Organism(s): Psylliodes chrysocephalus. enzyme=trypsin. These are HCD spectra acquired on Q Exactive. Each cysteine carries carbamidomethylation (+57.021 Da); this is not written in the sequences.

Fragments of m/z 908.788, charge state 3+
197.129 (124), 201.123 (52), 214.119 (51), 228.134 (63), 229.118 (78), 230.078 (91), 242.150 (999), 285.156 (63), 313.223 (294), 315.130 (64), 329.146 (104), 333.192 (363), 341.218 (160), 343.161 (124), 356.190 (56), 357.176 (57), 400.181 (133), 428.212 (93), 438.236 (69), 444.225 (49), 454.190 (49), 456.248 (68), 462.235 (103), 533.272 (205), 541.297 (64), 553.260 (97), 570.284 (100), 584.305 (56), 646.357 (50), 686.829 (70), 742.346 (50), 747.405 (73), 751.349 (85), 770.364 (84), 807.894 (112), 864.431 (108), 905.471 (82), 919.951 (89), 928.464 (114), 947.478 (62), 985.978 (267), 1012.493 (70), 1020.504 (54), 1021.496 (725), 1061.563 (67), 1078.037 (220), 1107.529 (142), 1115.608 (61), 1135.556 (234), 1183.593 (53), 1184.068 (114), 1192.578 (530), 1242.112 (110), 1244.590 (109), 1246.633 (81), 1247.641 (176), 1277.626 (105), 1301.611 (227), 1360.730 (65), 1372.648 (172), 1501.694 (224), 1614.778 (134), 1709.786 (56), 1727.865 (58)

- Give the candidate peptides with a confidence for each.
  VAAVNDIADQLIEAGHSDSATIAEWK (prob. 99%)

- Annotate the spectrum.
  201.12 is int. DI-CO, 214.12 is int. VN, 229.12 is int. DI, 230.08 is int. ND, 242.15 is b3+, 285.16 is int. AVN, 313.22 is a4+, 315.13 is int. ADQ, 329.15 is int. VND, 333.19 is y2+, 341.22 is b4+, 343.16 is int. NDI, 356.19 is int. AAVN, 357.18 is int. DQL, 400.18 is int. AVND, 428.21 is int. IADQ, 438.24 is b5-NH3+, 444.23 is y3-H2O+, 462.24 is y3+, 533.27 is y4+, 553.26 is b6-NH3+, 570.28 is b6+, 646.36 is y5+, 686.83 is y13++, 742.35 is y14-H2O++, 747.41 is y6+, 751.35 is y14++, 807.89 is y15++, 864.43 is y16++, 905.47 is y8+, 919.95 is y17-NH3++, 928.46 is y17++, 985.98 is y18++, 1012.49 is y19-H2O++, 1020.50 is y9+, 1021.50 is y19++, 1078.04 is y20++, 1107.53 is y10+, 1135.56 is y21++, 1184.07 is y22-NH3++, 1192.58 is y22++, 1242.11 is y23++, 1244.59 is y11+, 1277.63 is y24++, 1301.61 is y12+, 1372.65 is y13+, 1501.69 is y14+, 1614.78 is y15+, 1727.87 is y16+

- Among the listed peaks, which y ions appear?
  y2, y3, y4, y5, y6, y8, y9, y10, y11, y12, y13, y14, y15, y16, y17, y18, y19, y20, y21, y22, y23 and y24.

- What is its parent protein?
  Spectrin beta chain (PSYICH_LOCUS1264, A0A9P0CIG6), residues 1755 to 1780.

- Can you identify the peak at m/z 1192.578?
  m/z 1192.578: y22++, the last 22 residues (NDIADQLIEAGHSDSATIAEWK), charge 2+.

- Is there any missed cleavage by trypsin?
  Zero missed sites.